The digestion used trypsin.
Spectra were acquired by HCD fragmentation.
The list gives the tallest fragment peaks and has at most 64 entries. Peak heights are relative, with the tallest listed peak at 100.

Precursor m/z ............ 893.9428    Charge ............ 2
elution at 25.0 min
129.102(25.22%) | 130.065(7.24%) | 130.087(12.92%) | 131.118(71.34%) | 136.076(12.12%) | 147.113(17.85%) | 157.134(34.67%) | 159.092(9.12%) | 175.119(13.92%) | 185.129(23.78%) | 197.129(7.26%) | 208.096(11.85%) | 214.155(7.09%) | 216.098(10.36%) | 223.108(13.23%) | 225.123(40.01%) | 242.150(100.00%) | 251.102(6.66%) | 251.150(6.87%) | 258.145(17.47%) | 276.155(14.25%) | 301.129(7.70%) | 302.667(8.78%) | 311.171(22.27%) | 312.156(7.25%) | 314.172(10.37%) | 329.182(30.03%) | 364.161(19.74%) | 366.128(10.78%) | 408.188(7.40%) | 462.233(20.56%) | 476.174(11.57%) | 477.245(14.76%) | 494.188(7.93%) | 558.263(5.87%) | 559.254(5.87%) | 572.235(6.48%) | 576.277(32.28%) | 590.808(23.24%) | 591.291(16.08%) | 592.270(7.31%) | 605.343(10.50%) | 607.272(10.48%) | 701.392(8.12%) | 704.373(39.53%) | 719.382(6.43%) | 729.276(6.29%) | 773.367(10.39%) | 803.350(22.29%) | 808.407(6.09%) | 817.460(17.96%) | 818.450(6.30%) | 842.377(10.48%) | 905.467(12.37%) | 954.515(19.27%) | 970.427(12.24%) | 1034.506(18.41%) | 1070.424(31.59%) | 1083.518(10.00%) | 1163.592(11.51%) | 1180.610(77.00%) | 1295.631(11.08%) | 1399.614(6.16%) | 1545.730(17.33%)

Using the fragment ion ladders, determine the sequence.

Taking the precursor at m/z 893.9428 with its charge of 2+, we get a neutral mass of 1785.871 Da.

y series read C-terminus first; origin at water plus a proton (19.018):
y1 147.113: +128.095 = K
y2 276.155: +129.042 = E
y3 462.233: +186.078 = W
y4 576.277: +114.044 = N
y5 704.373: +128.096 = K
y6 817.460: +113.087 = L/I
y7 954.515: +137.055 = H
y9 1180.610: +226.095 = tentatively E + P, order unknown
y10 1295.631: +115.021 = D
y12 1545.730: +250.099 = tentatively S + Y, order unknown
What is left from the last y ion to MH+: 241.15 = tentatively L/I + Q, order unknown

b ions in order from the N-terminus, measured from a proton (1.007):
b2 242.150: +241.143 = tentatively L/I + Q, order unknown
b3 329.182: +87.032 = S
b5 607.272: +278.090 = tentatively D + Y, or F + M, or M + M(+15.99), order unknown
b? 970.427: +363.155 = residues not identified by this step
b? 1083.518: +113.091 = L/I

Given the precursor mass, the b ion at 329.182 and the y ion at 1295.631 break bonds that are 163.07 apart: Y

From these steps alone: (241.143 Da)SYD(226.095 Da)HLKNWEK. L is written for L/I.

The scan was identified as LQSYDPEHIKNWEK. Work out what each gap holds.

LQ accounts for the 241.143 gap (calc. 241.143).
PE accounts for the 226.095 gap (calc. 226.095).
Whole peptide: calculated 1785.869 Da, measured 1785.871.

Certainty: secure
Interpreted peaks:
- b2, 242.150
- y9, 1180.610
- b2-NH3, 225.123
- y5, 704.373
- y4, 576.277
- b3, 329.182
- y1-H2O, 129.102
- y9^2, 590.808
- b3-H2O, 311.171
- y3, 462.233
- internal PEH, 364.161
- y7, 954.515
- y6, 817.460
- y1, 147.113
- y2-H2O, 258.145
- y12, 1545.730
- internal PEHI, 477.245
- y2, 276.155
- internal SY-CO, 223.108
- y1-NH3, 130.087
- b8, 970.427
- imm Y, 136.076
- y9-NH3, 1163.592
- y10, 1295.631
- internal SYD, 366.128
- internal PEHIK, 605.343
- b5, 607.272
- y12^2, 773.367
- internal QS, 216.098
- b9, 1083.518
- imm W, 159.092
- internal QSYD, 494.188
- internal NW, 301.129
- b3-NH3, 312.156
- a2, 214.155
- internal HI, 251.150
- internal SY, 251.102
- internal PEHIKN, 719.382
- y4-H2O, 558.263
- y4-NH3, 559.254